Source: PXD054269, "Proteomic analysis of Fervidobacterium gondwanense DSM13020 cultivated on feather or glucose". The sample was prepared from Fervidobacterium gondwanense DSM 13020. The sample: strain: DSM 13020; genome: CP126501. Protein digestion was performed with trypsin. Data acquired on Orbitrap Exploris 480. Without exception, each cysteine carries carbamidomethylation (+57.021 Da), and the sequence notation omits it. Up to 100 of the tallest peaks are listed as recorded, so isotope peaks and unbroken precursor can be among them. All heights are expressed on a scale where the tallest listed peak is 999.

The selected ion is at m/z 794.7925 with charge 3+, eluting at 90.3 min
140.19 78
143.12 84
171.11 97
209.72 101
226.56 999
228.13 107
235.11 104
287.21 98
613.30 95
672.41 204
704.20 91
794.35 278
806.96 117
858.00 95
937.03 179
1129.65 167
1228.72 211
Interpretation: VAVQLGTTGDLVVSEIKGIEVVR (0.60)
Annotated peaks: 143.12 (a(2)), 171.11 (b(2)), 672.41 (y(6)), 806.96 (y(15) 2+), 1129.65 (y(10)), 1228.72 (y(11))